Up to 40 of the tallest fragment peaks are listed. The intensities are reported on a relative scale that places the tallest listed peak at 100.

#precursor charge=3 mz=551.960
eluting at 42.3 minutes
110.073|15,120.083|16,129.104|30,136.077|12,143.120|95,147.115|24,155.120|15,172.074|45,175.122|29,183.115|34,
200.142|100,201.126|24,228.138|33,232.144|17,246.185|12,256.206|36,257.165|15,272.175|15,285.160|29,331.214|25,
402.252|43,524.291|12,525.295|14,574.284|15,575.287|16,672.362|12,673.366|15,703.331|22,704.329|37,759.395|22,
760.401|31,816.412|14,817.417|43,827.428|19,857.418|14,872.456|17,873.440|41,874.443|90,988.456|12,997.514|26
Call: (cam)-IIDGATAQNAMNHIK
Confidence in the match: very weak, 35%
Alternative assignments: anything else (moderate, 65%)
Ion assignments: 147.115: y1; 827.428: b8; 143.120: a1; 256.206: a2; 110.073: immonium H

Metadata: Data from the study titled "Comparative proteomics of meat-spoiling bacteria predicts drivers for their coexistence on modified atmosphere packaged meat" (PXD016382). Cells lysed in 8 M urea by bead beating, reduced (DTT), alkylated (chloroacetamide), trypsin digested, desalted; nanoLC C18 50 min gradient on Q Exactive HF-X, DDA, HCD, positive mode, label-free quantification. The peptides result from digestion with trypsin. Fragmentation was carried out by HCD, with Q Exactive HF-X as the instrument.